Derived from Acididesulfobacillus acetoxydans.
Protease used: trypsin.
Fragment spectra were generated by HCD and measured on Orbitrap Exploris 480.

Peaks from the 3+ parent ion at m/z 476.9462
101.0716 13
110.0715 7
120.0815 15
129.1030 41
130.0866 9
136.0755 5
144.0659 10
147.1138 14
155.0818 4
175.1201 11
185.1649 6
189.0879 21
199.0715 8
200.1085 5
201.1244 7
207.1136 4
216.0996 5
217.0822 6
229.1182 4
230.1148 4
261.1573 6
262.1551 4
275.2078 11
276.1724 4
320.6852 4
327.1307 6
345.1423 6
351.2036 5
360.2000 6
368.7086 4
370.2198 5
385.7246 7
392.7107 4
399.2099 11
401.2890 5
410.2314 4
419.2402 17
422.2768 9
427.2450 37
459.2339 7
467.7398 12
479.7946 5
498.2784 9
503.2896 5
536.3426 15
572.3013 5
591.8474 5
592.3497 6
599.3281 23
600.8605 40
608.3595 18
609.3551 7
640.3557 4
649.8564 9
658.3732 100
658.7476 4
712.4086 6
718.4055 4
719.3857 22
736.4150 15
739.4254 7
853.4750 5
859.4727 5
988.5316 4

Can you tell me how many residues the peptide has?
It has 12 residues.

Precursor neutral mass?
A neutral mass of 1427.817 Da follows from (m/z − 1.00728) × 3.

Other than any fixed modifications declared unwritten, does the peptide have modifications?
The answer is no.

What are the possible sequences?
- LDEIRESGKILR | confident

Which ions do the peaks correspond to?
- 658.3732: y11++
- 600.8605: y10++
- 536.3426: y9++
- 175.1201: y1
- 649.8564: y11-NH3++
- 201.1244: a2
- 592.3497: y10-NH3++
- 401.2890: y3
- 591.8474: y10-H2O++
- 479.7946: y8++
- 229.1182: b2
Looks chimeric with: DTQWFKK, 2+, precursor 476.75. Ions: y1 147.1138, b2 217.0822, y2 275.2078, b3 345.1423, y3 422.2768, y4 608.3595, y5 736.4150